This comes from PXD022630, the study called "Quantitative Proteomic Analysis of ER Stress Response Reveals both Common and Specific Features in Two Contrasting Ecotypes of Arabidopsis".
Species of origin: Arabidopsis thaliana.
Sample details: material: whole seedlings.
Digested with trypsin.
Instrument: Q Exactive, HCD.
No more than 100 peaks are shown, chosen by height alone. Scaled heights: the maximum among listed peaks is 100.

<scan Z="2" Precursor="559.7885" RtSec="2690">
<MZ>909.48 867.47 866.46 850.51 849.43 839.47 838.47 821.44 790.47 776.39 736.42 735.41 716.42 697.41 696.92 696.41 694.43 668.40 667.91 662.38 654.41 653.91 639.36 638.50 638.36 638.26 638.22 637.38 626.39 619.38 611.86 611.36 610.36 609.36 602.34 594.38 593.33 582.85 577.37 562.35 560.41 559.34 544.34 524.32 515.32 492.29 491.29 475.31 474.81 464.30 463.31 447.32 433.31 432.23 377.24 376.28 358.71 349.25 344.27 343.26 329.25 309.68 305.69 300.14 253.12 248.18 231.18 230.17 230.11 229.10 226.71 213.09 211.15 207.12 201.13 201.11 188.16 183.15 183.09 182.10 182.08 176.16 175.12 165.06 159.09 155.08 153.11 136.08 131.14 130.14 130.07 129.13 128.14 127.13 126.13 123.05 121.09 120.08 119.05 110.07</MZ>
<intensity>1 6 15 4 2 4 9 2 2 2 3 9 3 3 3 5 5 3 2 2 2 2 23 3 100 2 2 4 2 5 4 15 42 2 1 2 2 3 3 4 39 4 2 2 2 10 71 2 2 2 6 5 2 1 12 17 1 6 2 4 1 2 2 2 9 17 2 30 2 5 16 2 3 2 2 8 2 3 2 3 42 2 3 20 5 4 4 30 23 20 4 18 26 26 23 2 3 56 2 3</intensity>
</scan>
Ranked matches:
* (tmt)-FNFPMAY, probability 0.99
Modifications: a TMT 6/10/11-plex tag on the N-terminus | Calculated mass: 1117.5469 Da | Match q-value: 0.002 | Precursor neutral mass: 1117.562 Da | Cleavage: one end was not made by the enzyme | Stretches of unproven order: none
Assigned peaks:
ion	m/z
y1	182.08
y2	253.12
b1	377.24
b2	491.29
b3	638.36
b4	735.41
b5	866.46
b5-NH3	849.43
a1	349.25
a3	610.36
a5	838.47
PM-CO internal	201.11
PM internal	229.10
PMA internal	300.14
imm(F)	120.08
imm(Y)	136.08
whole tag	230.17
reporter	126.13
reporter	127.13
reporter	128.14
reporter	129.13
reporter	130.14
reporter	131.14
imm(F) 13C	121.09
y1 13C	183.09
PM internal 13C	230.11
whole tag 13C	231.18
b2 13C	492.29
a3 13C	611.36
b3 13C	639.36
b4 13C	736.42
a5 13C	839.47
b5 13C	867.47